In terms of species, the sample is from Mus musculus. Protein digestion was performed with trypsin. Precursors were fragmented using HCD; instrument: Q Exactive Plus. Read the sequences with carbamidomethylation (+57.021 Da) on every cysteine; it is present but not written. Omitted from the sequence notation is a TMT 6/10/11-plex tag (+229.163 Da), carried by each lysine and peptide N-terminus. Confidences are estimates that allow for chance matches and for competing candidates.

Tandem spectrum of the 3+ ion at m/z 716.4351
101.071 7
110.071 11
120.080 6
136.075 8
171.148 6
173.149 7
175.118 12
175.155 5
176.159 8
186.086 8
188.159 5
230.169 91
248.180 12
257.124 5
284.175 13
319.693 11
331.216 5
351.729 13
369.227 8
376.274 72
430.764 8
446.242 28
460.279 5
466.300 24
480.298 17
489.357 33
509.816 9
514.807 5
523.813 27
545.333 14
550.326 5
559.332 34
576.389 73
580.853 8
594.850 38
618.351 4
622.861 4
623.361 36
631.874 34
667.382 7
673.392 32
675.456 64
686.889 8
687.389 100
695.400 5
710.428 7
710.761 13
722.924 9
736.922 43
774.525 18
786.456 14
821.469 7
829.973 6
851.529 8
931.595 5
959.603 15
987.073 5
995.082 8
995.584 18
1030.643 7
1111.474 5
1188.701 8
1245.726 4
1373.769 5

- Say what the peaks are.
  376.274 (y1) | 489.357 (y2) | 576.389 (y3) | 675.456 (y4) | 774.525 (y5) | 1030.643 (y8) | 851.529 (y13^2) | 331.216 (b1) | 446.242 (b2) | 430.764 (b4^2) | 480.298 (b5^2) | 523.813 (b6^2) | 559.332 (b7^2) | 1188.701 (b8) | 594.850 (b8^2) | 623.361 (b9^2) | 1373.769 (b10) | 687.389 (b10^2) | 736.922 (b11^2) | 786.456 (b12^2) | 829.973 (b13^2) | 514.807 (b6-H2O^2) | 550.326 (b7-H2O^2) | 710.428 (prec-H2O^3) | 710.761 (prec-NH3^3) | 186.086 (internal GQ) | 257.124 (internal AGQ) | 101.071 (Q immonium) | 230.169 (cleaved tag)

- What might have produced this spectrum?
  TDKGVSAAGQVVSLK
Estimated confidence: confident, 99%
Other possibilities: none

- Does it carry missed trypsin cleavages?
  1, after K3.

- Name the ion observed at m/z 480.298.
  m/z 480.298 represents b5^2, namely the first 5 residues (TDKGV), charge 2+.

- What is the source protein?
  Pseudouridylate synthase 1 homolog (Pus1, Q9WU56), residues 141 to 155.